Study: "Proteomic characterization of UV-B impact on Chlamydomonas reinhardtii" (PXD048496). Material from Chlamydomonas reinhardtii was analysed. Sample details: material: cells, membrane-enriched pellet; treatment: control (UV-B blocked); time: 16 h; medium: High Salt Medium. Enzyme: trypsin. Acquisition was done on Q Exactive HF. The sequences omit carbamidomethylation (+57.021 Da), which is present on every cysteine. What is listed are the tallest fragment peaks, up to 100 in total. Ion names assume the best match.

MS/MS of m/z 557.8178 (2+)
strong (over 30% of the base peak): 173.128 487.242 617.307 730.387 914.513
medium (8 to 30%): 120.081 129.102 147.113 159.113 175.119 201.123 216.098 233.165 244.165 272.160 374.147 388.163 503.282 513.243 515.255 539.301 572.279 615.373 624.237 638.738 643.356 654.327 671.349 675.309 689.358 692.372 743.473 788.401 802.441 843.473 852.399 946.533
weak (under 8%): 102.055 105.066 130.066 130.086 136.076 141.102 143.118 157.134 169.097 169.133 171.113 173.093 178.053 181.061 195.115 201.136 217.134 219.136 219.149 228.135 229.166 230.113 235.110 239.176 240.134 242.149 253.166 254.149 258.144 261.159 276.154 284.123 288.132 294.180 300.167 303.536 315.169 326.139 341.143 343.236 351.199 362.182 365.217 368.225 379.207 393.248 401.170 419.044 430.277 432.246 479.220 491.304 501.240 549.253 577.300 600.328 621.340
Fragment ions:
y1: 147.113
y2: 244.165
y3: 343.236
y5: 617.307
y6: 730.387
y7: 843.473
y8: 914.513
b2: 201.123
b3: 272.160
y1-H2O: 129.102
y1-NH3: 130.086
b3-H2O: 254.149
a2: 173.128
int CNV: 374.147
int LCN: 388.163
Suggested sequence: TVALLCNVPK
Chance of being right: 0.99
Next best: -
Mods: only the fixed ones
Calculated mass: 1113.6216 Da
Mass error: -0.5 ppm
Share of listed intensity explained: 41%
Bonds covered: 7 of 9
Protein: Uncharacterized protein (CHLRE_05g233050v5, A8JG73)
Protein's organism: Chlamydomonas reinhardtii
Measured neutral mass: 1113.621 Da
Residues whose order the peaks leave open: T1-V2, C6-N7